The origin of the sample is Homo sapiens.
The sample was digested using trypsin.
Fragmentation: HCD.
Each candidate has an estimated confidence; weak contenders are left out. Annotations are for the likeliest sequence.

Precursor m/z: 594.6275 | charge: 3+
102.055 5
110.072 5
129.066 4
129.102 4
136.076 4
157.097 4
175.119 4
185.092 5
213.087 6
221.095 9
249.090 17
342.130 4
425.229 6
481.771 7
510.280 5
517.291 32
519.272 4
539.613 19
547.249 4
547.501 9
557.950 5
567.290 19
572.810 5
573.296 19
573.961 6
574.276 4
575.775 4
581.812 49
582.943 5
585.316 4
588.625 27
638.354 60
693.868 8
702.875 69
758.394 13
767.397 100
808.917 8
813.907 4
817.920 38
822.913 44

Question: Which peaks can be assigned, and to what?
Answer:
* 175.119 = y(1) +R
* 425.229 = y(8)^2
* 481.771 = y(9)^2 +L
* 517.291 = y(10)^2 +A
* 581.812 = y(11)^2 +E
* 638.354 = y(12)^2 +L
* 702.875 = y(13)^2 +E
* 767.397 = y(14)^2 +E
* 817.920 = y(15)^2 +T
* 249.090 = b(2) +M(ox)T
* 572.810 = y(11)-18^2
* 573.296 = y(11)-17^2
* 693.868 = y(13)-18^2
* 758.394 = y(14)-18^2
* 808.917 = y(15)-18^2
* 185.092 = b(2)-64
* 221.095 = a(2)
* 588.625 = prec-18^3
* 102.055 = imm(E)

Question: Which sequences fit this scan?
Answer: M(ox)TEELEALRSSSLGSR, confident

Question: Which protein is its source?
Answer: Serine/threonine-protein kinase MRCK beta (CDC42BPB, Q9Y5S2), residues 842 to 857.

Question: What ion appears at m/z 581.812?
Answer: m/z 581.812, ion y(11)^2, the last 11 residues (EALRSSSLGSR), charge 2+.

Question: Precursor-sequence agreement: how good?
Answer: -1.0 ppm, based on a calculated m/z of 594.6281.

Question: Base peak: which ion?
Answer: Ion y(14)^2 is the peak at m/z 767.397: the last 14 residues (EELEALRSSSLGSR), charge 2+.